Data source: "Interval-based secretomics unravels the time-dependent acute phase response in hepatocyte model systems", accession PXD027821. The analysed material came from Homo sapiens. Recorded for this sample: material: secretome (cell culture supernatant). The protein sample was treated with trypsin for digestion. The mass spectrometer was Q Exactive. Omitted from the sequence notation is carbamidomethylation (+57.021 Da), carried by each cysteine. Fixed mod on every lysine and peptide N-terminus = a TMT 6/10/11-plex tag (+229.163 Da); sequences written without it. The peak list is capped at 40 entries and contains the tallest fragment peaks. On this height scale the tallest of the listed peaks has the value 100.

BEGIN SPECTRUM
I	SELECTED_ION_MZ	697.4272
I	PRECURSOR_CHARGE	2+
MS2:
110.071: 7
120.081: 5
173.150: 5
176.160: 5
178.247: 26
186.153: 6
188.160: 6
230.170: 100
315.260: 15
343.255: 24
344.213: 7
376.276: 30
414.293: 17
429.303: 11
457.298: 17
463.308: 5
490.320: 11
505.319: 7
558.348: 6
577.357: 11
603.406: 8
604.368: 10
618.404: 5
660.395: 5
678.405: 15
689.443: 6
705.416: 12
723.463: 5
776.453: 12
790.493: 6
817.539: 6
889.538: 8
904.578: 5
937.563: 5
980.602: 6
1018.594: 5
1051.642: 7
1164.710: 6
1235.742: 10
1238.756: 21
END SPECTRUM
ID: GGLFTALEK (secure)
Monoisotopic mass: 1392.8382 Da
Matched intensity: 50%
Backbone bonds with an ion: 7 of 8
From protein: Chromodomain-helicase-DNA-binding protein 1-like (CHD1L, Q86WJ1)
Precursor neutral mass: 1392.840 Da
Annotation: {"230.170": "tag ion", "376.276": "y1", "457.298": "b3", "776.453": "b6", "705.416": "b5", "429.303": "a3", "604.368": "b4", "889.538": "b7", "344.213": "b2", "505.319": "y2", "790.493": "y5", "689.443": "y4", "618.404": "y3", "120.081": "imm(F)", "937.563": "y6"}